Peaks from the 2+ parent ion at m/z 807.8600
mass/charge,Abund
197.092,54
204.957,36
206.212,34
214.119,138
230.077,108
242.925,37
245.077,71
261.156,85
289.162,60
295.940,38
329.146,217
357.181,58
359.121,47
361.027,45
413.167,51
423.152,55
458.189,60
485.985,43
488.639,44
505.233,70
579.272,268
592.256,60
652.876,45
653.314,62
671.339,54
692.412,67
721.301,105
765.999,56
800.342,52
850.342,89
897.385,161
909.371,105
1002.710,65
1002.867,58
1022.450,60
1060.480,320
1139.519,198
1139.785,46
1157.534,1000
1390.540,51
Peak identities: y2 +NK 261.156; y5 +SED 592.256; y6 +E 721.301; y7 +E 850.342; y9 +PI 1060.480; y10 +P 1157.534; y10++ 579.272; b2 +VN 214.119; b3 +D 329.146; b4 +E 458.189; y10-H2O 1139.519; b2-NH3 197.092; int. ND 230.077; int. DE 245.077; int. NDE 359.121; int. PPIEES 653.314
Best hit: VNDEPPIEESEDNK [almost certain, 99%]
Modified residues: none
Mass error: -0.1 ppm
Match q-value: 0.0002
From protein: Uncharacterized protein YPR148C (YPR148C, Q06523)

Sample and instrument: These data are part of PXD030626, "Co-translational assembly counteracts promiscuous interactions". Biological source: Saccharomyces cerevisiae. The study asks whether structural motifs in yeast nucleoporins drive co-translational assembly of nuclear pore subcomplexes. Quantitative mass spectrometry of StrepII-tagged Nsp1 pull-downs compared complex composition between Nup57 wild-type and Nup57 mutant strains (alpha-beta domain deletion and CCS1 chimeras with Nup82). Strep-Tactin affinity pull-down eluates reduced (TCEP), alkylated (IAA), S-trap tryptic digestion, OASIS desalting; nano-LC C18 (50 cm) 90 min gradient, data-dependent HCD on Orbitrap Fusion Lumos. The sample: material: affinity pull-down eluate. Proteins were proteolysed with trypsin. Recorded on Orbitrap Fusion Lumos. Multiply charged fragments may be listed at their singly charged m/z, since the data were charge-deconvoluted.